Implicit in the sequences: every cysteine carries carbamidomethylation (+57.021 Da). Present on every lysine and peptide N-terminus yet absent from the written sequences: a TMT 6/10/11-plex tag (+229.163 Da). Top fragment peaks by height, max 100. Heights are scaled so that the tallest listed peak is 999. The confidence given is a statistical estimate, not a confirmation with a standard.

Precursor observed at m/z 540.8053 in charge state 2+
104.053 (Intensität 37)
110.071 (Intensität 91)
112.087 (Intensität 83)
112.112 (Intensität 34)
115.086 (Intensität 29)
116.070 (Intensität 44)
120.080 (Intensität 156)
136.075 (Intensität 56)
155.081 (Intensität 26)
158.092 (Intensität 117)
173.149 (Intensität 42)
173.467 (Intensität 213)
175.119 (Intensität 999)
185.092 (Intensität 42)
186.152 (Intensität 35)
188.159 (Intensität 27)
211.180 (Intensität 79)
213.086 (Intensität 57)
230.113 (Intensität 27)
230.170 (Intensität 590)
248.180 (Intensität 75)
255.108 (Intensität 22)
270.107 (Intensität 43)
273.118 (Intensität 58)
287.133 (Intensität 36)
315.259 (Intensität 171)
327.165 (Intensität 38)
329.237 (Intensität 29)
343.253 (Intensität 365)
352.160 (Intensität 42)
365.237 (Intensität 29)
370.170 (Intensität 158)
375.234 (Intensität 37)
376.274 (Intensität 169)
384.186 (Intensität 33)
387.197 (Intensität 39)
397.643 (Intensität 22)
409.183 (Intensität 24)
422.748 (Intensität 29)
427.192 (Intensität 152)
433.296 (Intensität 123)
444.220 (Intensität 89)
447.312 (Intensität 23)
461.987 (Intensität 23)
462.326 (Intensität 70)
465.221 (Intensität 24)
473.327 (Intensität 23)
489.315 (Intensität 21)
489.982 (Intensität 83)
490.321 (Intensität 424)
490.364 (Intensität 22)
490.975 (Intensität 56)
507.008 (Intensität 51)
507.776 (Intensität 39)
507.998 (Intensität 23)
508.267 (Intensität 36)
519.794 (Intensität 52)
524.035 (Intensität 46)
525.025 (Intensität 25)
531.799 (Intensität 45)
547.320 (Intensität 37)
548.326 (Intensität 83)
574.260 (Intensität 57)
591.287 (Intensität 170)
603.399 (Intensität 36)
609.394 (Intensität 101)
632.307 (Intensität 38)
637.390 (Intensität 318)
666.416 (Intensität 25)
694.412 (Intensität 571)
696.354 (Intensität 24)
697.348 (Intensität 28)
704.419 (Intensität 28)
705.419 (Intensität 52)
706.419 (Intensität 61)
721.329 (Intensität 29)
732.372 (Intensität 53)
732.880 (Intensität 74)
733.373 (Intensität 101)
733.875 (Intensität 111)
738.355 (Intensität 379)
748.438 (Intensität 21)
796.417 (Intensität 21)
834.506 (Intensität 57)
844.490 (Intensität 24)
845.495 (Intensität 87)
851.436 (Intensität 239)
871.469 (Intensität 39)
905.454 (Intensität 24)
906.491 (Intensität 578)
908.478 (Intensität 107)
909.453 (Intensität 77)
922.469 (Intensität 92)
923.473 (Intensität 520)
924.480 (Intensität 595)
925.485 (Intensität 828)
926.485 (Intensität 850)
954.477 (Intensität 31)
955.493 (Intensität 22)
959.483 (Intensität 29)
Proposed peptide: LFFGPDR, 0.95
Modifications: only the fixed ones | Elemental formula: C49[13C]4H78N11[15N]O12 | Error: -0.6 ppm | Protein's organism: Chaetomium thermophilum | Precursor neutral mass: 1079.596 Da | Order not fixed by the main ion series: P5-D6
Identified fragments: 112.087 -> imm R-NH3 | 120.080 -> imm F | 155.081 -> internal GP | 158.092 -> y_1-NH3 | 175.119 -> y_1 | 185.092 -> internal PD-CO | 213.086 -> internal PD | 230.170 -> tag ion | 270.107 -> internal GPD | 273.118 -> y_2-NH3 | 315.259 -> a_1 | 343.253 -> b_1 | 370.170 -> y_3-NH3 | 387.197 -> y_3 | 427.192 -> y_4-NH3 | 444.220 -> y_4 | 462.326 -> a_2 | 490.321 -> b_2 | 531.799 -> prec-H2O++ | 574.260 -> y_5-NH3 | 591.287 -> y_5 | 609.394 -> a_3 | 637.390 -> b_3 | 666.416 -> a_4 | 694.412 -> b_4 | 721.329 -> y_6-NH3 | 738.355 -> y_6 | 906.491 -> b_6

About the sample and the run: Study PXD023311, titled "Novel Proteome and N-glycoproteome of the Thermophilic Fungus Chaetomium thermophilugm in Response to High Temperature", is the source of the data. Sample organism: Thermochaetoides thermophila. Sample conditions: strain: CGMCC 3.17990; material: mycelium; medium: CCM medium; time: 3 days growth; temperature: 30, 50 and 55 °C mixed in one TMT set; fraction: 2. Digestion: trypsin. MS instrument: Q Exactive Plus | fragmentation: HCD.